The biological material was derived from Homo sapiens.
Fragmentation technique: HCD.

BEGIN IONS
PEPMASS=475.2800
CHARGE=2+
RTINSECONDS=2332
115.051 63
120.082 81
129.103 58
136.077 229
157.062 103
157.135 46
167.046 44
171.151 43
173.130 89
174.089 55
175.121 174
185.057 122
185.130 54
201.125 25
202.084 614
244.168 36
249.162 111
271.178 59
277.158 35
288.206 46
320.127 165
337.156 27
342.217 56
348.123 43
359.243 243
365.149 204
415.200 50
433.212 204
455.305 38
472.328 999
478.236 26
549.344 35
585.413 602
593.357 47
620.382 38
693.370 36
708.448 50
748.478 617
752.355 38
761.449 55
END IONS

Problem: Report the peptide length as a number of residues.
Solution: Number of residues: 8.

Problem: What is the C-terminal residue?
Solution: Arginine, i.e. R.

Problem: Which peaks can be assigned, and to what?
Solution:
m/z 175.121: y1+ +R
m/z 288.206: y2+ +I
m/z 359.243: y3+ +A
m/z 472.328: y4+ +I
m/z 585.413: y5+ +I
m/z 748.478: y6+ +Y
m/z 202.084: b2+ +SN
m/z 365.149: b3+ +Y
m/z 478.236: b4+ +I
m/z 271.178: y2-NH3+
m/z 342.217: y3-NH3+
m/z 455.305: y4-NH3+
m/z 185.057: b2-NH3+
m/z 348.123: b3-NH3+
m/z 174.089: a2+
m/z 337.156: a3+
m/z 157.135: internal IA-CO
m/z 185.130: internal IA
m/z 249.162: internal YI-CO
m/z 277.158: internal YI
m/z 136.077: Imm-Y

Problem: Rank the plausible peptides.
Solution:
* SNYIIAIR: 99%

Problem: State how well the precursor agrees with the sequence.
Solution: The mass error is +6.5 ppm, as the calculated m/z is 475.2769.